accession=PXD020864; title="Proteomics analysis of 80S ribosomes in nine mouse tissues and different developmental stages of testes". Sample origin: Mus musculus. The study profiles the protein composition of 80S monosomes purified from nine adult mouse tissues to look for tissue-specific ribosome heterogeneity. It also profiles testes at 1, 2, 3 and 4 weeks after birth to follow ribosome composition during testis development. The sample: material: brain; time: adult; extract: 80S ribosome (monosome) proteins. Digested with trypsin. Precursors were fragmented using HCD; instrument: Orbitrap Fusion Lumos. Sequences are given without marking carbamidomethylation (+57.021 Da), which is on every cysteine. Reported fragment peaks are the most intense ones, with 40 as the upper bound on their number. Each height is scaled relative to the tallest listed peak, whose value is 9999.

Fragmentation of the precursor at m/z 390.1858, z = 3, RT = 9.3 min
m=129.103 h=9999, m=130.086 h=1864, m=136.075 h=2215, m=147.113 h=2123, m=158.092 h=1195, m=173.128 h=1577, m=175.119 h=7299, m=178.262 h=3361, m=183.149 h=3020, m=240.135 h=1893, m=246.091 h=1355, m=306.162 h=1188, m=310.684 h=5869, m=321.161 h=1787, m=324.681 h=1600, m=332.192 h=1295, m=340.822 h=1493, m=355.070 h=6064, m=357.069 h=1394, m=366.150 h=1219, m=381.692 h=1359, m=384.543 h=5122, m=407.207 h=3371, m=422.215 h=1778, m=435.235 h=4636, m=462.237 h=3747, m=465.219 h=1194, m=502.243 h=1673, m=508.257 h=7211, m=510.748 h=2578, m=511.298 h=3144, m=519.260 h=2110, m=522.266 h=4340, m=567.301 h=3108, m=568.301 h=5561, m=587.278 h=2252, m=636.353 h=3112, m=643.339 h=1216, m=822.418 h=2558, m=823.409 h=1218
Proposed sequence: MNTGEKTTMR
Probability correct: 99%
Not ruled out: -
Molecular formula: C45H81N15O17S2 | Theoretical neutral mass: 1167.5376 Da | Bonds covered: 8 of 9 | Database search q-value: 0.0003 | Protein: Syntaxin-binding protein 1 (Stxbp1, O08599) | Residues: 316-325 | Protein's organism: Mus musculus | Observed mass: 1167.536 Da | Order not shown by the fragments: G4-E5
Peak labels: y1 = 175.12; y2 = 306.16; y3 = 407.21; y4 = 508.26; y5 = 636.35; y7 = 822.42; y8²⁺ = 462.24; y9²⁺ = 519.26; b2 = 246.09; y1-NH3 = 158.09; y9-NH3²⁺ = 510.75